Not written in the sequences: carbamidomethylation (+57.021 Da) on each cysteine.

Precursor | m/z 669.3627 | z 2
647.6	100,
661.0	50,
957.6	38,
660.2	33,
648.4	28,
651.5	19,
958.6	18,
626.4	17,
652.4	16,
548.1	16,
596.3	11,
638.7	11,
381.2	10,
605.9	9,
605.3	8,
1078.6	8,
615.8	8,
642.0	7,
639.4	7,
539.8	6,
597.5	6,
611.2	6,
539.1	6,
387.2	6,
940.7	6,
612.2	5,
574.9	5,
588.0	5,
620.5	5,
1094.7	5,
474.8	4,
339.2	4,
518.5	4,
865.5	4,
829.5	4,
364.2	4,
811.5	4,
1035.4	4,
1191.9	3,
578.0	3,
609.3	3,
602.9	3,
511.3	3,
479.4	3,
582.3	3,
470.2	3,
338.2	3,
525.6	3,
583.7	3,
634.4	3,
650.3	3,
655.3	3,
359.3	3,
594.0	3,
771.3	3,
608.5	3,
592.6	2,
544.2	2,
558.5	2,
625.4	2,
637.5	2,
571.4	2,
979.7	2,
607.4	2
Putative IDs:
1. [Carbamyl]-TVHPESREVLK (fairly high)
Modified residues: carbamylation on the N-terminus | Chemical formula: C57H96N18O19 | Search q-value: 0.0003 | Protein match: Probable glycine dehydrogenase (decarboxylating) subunit 1 (gcvPA, P54376) | Location: 163-173 | Protein's organism: Bacillus subtilis | Order not shown by the fragments: T1-V2, P4-E5, S6-E8
Fragment assignments: 359.3 -> y3; 381.2 -> b3; 548.1 -> y9^2+; 596.3 -> b10^2+; 607.4 -> b5; 626.4 -> y5-18; 660.2 -> parent-18^2+; 957.6 -> y8; 958.6 -> y8 isotope; 1078.6 -> b9; 1094.7 -> y9

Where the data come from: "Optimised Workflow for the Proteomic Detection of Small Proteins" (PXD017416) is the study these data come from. Organism of origin: Bacillus subtilis subsp. subtilis str. 168. Experimental condition: strain: 168 trp+; material: cells; extract: Lys-C digest; method: LTQ Orbitrap Elite, CID. For these spectra the fragmentation method was CID. Fragment masses are of low resolution, good to about 0.5 m/z.